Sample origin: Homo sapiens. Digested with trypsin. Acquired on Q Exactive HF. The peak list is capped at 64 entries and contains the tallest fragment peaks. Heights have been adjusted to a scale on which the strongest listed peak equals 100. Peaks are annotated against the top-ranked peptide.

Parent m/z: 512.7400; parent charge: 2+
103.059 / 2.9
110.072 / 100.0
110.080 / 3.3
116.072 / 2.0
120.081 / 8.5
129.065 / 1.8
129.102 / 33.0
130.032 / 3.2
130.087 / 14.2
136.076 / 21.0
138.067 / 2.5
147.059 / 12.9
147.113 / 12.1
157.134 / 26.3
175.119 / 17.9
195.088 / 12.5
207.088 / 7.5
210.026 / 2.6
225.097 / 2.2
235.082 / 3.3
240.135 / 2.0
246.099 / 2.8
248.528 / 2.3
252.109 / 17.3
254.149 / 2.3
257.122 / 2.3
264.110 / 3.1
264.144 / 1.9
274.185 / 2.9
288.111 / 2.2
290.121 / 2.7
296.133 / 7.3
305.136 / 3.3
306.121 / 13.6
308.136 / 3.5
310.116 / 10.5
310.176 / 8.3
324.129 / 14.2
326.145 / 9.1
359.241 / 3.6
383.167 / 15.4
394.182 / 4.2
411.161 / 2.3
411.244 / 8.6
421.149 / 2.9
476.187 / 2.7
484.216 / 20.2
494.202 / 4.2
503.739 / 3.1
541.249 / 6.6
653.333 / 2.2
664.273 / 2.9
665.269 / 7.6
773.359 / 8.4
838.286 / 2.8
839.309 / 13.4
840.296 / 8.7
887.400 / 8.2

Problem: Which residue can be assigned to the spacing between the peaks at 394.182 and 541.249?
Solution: Spacing 147.067 -> phenylalanine (F), residue mass 147.068.

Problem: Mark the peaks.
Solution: y1 +K at 147.11; y2 +Y at 310.18; y3 +C(pam) at 484.22; y6 +AAF at 773.36; y7 +N at 887.40; b2 +HN at 252.11; b4 +AA at 394.18; b5 +F at 541.25; y1-H2O at 129.10; y1-NH3 at 130.09; b2-NH3 at 235.08; b3-H2O at 305.14; b3-NH3 at 306.12; precursor-H2O++ at 503.74; NAA internal at 257.12; Imm-H at 110.07; Imm-F at 120.08; Imm-Y at 136.08

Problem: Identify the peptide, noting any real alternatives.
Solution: HNAAFC(pam)YK
Certainty: 90%

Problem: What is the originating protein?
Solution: Sorbitol dehydrogenase (SORD, Q00796), residues 135 to 142.